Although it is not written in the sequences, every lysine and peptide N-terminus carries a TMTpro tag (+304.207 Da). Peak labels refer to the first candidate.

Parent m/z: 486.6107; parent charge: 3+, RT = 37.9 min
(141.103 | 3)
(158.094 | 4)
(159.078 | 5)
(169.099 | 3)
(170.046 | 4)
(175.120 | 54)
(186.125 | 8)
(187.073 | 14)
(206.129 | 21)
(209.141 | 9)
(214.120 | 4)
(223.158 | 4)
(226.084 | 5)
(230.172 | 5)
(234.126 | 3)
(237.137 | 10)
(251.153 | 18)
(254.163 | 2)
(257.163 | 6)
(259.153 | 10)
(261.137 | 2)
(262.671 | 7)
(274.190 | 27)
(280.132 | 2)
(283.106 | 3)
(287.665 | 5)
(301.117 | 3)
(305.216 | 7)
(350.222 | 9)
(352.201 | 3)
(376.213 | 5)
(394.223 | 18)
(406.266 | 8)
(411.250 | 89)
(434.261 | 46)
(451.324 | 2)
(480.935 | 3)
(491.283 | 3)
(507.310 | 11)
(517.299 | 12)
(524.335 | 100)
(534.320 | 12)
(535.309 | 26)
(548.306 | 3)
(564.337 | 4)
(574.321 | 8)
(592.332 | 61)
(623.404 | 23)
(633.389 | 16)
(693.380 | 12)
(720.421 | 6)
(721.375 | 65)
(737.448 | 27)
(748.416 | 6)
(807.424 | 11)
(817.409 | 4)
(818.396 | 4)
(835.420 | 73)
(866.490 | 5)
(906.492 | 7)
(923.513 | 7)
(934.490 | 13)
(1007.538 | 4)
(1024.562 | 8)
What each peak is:
- y1-NH3, 158.094
- TG internal, 159.078
- y1, 175.120
- NV-CO internal, 186.125
- GE internal, 187.073
- y3++, 206.129
- HV-CO internal, 209.141
- NV internal, 214.120
- LH-CO internal, 223.158
- HV internal, 237.137
- LH internal, 251.153
- y2-NH3, 257.163
- y4++, 262.671
- y2, 274.190
- GEN-H2O internal, 283.106
- GEN internal, 301.117
- tag ion, 305.216
- VLH internal, 350.222
- y3-NH3, 394.223
- a1, 406.266
- y3, 411.250
- b1, 434.261
- precursor-NH3+++, 480.935
- a2, 507.310
- b2-H2O, 517.299
- y4, 524.335
- b2, 535.309
- a3, 564.337
- b3-H2O, 574.321
- b3, 592.332
- y5, 623.404
- a4, 693.380
- y6-NH3, 720.421
- b4, 721.375
- y6, 737.448
- a5, 807.424
- b5-H2O, 817.409
- b5-NH3, 818.396
- b5, 835.420
- y7, 866.490
- y8-NH3, 906.492
- y8, 923.513
- b6, 934.490
- y9-NH3, 1007.538
- y9, 1024.562
Ranked matches: {"ETGENVLHVR": "99%"}
Modified residues: only the fixed ones | Molecular formula: C56[13C]7H105N17[15N]2O20 | Theoretical neutral mass: 1456.7959 Da | Error: +9.9 ppm | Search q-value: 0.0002 | Organism: Mus musculus | Measured neutral mass: 1456.810 Da | Stretches of unproven order: none

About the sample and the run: Species sampled: Mus musculus. Conditions of this sample: run type: fraction series; material: neocortex; fraction: basic pH fraction 42. enzyme=trypsin. Instrument: Orbitrap Exploris 480, HCD.